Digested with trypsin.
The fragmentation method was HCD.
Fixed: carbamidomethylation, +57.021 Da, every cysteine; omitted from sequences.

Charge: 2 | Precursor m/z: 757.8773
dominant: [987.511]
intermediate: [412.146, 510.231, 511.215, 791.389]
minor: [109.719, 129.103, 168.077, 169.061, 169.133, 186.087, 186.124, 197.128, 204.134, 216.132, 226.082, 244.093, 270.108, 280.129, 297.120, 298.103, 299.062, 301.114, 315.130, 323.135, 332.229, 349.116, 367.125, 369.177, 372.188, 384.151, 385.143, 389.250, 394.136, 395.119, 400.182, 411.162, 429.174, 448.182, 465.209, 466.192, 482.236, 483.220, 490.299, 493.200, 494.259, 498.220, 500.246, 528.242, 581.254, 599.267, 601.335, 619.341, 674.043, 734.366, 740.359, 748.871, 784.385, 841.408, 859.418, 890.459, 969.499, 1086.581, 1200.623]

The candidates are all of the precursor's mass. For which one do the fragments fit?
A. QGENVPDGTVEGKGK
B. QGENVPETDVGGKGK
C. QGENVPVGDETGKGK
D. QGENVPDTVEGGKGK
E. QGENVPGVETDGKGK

Answer C: QGENVPVGDETGKGK. The matched b and y ions number 12 for A, 12 for B, 16 for C, 12 for D and 13 for E.

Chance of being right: 0.99
Annotation:
129.10,y1-H2O
168.08,b2-H2O
169.06,b2-NH3
169.13,int VP-CO
186.09,b2
186.12,y2-H2O
197.13,int VP
204.13,y2
226.08,int EN-H2O
244.09,int EN
297.12,b3-H2O
298.10,b3-NH3
301.11,int GEN
315.13,b3
332.23,y3
369.18,int PVGD
389.25,y4
400.18,int GENV
411.16,b4-H2O
412.15,b4-NH3
429.17,b4
490.30,y5
494.26,y10^2
498.22,int PVGDE
500.25,a5
510.23,b5-H2O
511.22,b5-NH3
528.24,b5
599.27,int PVGDET
601.34,y6-H2O
619.34,y6
734.37,y7
748.87,precursor-H2O^2
791.39,y8
890.46,y9
969.50,y10-H2O
987.51,y10
1086.58,y11
1200.62,y12